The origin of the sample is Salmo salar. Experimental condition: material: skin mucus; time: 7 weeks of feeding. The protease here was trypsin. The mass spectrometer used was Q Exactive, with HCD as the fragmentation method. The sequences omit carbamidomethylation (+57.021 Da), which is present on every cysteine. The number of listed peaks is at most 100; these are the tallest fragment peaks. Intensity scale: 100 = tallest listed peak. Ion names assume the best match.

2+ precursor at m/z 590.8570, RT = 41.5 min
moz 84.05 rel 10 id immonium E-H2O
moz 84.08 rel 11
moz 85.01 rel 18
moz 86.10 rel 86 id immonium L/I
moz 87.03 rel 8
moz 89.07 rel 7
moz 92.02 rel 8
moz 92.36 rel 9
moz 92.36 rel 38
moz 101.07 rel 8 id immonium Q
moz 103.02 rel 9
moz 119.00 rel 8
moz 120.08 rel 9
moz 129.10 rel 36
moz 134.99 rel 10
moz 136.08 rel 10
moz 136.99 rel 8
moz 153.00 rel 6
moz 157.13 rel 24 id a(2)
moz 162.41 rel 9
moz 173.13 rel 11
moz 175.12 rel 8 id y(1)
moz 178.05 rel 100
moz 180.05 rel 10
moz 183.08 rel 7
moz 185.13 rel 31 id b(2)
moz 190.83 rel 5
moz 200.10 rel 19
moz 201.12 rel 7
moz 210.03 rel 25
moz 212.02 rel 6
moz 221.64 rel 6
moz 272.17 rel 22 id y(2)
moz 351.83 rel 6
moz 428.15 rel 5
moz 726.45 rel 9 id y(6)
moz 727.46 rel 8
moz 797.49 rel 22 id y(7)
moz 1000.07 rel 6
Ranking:
  ALAQALEVIPR (confidence 99%)
PTMs: none; Calculated mass: 1179.6976 Da; Error: +1.6 ppm; Intensity explained: 34%; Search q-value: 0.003; Precursor neutral mass: 1179.699 Da; Residues the ladder does not order: A1-L2, A3-Q4, L6-I9